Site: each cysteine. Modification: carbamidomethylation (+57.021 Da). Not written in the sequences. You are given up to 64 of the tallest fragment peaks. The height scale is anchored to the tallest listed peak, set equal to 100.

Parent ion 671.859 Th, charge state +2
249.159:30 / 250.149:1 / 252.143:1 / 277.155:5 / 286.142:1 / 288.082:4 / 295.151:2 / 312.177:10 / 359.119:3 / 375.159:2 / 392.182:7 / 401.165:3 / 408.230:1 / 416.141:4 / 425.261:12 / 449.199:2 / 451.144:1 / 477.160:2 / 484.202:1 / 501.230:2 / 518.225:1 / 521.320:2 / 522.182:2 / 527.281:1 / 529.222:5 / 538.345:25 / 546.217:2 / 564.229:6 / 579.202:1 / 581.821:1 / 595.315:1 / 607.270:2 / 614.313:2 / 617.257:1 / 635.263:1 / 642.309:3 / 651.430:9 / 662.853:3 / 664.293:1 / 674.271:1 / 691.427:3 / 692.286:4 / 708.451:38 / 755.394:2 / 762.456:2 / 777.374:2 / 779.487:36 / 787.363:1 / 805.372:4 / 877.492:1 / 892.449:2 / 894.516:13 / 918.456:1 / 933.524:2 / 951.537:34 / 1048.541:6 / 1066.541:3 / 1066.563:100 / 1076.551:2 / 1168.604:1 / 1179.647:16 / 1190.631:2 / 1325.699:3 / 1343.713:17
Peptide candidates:
#1 YIDGDAGILLHR (confidence 99%)
Molecular formula: C60H95N17O18 | Calculated mass: 1341.7041 Da | Share of listed intensity explained: 85% | Bonds covered: 11 of 11 | Precursor neutral mass: 1341.703 Da | Cleavage: one end was not made by the enzyme | Order taken from the database: none
Peak labels:
249.159:30 [a2] / 250.149:1 [none] / 252.143:1 [none] / 277.155:5 [b2] / 286.142:1 [int IDG] / 288.082:4 [int DGD] / 295.151:2 [y2-NH3] / 312.177:10 [y2] / 359.119:3 [int DGDA] / 375.159:2 [none] / 392.182:7 [b3] / 401.165:3 [int IDGD] / 408.230:1 [y3-NH3] / 416.141:4 [none] / 425.261:12 [y3] / 449.199:2 [b4] / 451.144:1 [none] / 477.160:2 [none] / 484.202:1 [none] / 501.230:2 [none] / 518.225:1 [none] / 521.320:2 [y4-NH3] / 522.182:2 [none] / 527.281:1 [none] / 529.222:5 [none] / 538.345:25 [y4] / 546.217:2 [b5-H2O] / 564.229:6 [b5] / 579.202:1 [none] / 581.821:1 [none] / 595.315:1 [none] / 607.270:2 [a6] / 614.313:2 [none] / 617.257:1 [b6-H2O] / 635.263:1 [b6] / 642.309:3 [none] / 651.430:9 [y5] / 662.853:3 [prec-H2O^2] / 664.293:1 [a7] / 674.271:1 [b7-H2O] / 691.427:3 [y6-NH3] / 692.286:4 [b7] / 708.451:38 [y6] / 755.394:2 [none] / 762.456:2 [y7-NH3] / 777.374:2 [a8] / 779.487:36 [y7] / 787.363:1 [b8-H2O] / 805.372:4 [b8] / 877.492:1 [y8-NH3] / 892.449:2 [none] / 894.516:13 [y8] / 918.456:1 [b9] / 933.524:2 [y9-H2O] / 951.537:34 [y9] / 1048.541:6 [none] / 1066.541:3 [none] / 1066.563:100 [y10] / 1076.551:2 [none] / 1168.604:1 [b11] / 1179.647:16 [y11] / 1190.631:2 [none] / 1325.699:3 [none] / 1343.713:17 [none]

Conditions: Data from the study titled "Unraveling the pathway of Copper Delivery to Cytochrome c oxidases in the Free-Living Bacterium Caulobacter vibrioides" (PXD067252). Sampled organism(s): Caulobacter vibrioides NA1000. The sample: strain: NA1000; material: whole cells. Digestion was done with trypsin. Measurements were performed with timsTOF Pro as the instrument.